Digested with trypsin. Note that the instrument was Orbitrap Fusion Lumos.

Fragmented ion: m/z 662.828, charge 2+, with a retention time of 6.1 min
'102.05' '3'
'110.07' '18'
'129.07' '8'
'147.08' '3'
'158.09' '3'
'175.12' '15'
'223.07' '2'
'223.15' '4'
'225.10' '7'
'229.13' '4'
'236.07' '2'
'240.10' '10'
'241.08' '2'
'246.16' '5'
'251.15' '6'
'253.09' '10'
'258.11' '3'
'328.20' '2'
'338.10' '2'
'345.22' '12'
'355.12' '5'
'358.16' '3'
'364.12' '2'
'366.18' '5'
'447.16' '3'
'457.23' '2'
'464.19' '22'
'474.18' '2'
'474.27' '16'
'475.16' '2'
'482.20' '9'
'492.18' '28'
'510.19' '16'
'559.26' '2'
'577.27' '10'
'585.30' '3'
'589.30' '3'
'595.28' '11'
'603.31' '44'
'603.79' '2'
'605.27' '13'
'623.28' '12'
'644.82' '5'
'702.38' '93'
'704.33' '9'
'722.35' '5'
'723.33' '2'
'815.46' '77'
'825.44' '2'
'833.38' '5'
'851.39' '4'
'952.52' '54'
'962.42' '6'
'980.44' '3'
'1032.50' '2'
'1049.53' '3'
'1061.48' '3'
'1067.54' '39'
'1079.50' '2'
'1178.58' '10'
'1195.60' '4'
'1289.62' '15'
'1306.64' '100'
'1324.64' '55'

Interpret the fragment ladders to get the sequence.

A precursor at m/z 662.828 with charge 2+ means a neutral mass of 1323.641 Da.

y ladder (C-terminus first), start = water + proton (19.018):
y1 175.12: +156.10 = R
y2 246.16: +71.04 = A
y3 345.22: +99.06 = V
y4 474.27: +129.05 = E
y5 603.31: +129.04 = E
y6 702.38: +99.07 = V
y7 815.46: +113.08 = L/I
y8 952.52: +137.06 = H
y9 1067.54: +115.02 = D
y10 1195.60: +128.06 = Q
The gap from the last y ion to the whole peptide (MH+) is 129.05, which corresponds to E

b series, read from the N-terminus, beginning at a proton (1.007):
b2 258.11: +257.10 = a gap consistent with A + W, or C(+57.02) + P, or E + Q
b4 510.19: +252.08 = a gap consistent with D + H
b5 623.28: +113.09 = L/I
b6 722.35: +99.07 = V
b7 851.39: +129.04 = E
b8 980.44: +129.05 = E
b9 1079.50: +99.06 = V
Difference between MH+ less water and the last b ion: 227.14 = a gap consistent with A + R, or L/I + N, or Q + V

The matched peptide is EQDHLVEEVAR, calculated mass 1323.642 Da. The mass differences alone cannot distinguish L from I.

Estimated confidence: near certain
Fragment matches: 102.05 a1; 110.07 imm. H; 158.09 y1-NH3; 175.12 y1; 223.15 int. HL-CO; 225.10 int. DH-CO; 229.13 y2-NH3; 240.10 b2-H2O; 241.08 b2-NH3; 246.16 y2; 251.15 int. HL; 253.09 int. DH; 258.11 b2; 328.20 y3-NH3; 345.22 y3; 355.12 b3-H2O; 358.16 int. VEE; 366.18 int. DHL; 457.23 y4-NH3; 474.27 y4; 482.20 a4; 492.18 b4-H2O; 510.19 b4; 585.30 y5-H2O; 589.30 y10-H2O^2; 595.28 a5; 603.31 y5; 605.27 b5-H2O; 623.28 b5; 702.38 y6; 704.33 b6-H2O; 722.35 b6; 815.46 y7; 833.38 b7-H2O; 851.39 b7; 952.52 y8; 962.42 b8-H2O; 980.44 b8; 1049.53 y9-H2O; 1061.48 b9-H2O; 1067.54 y9; 1079.50 b9; 1178.58 y10-NH3; 1195.60 y10; 1324.64 parent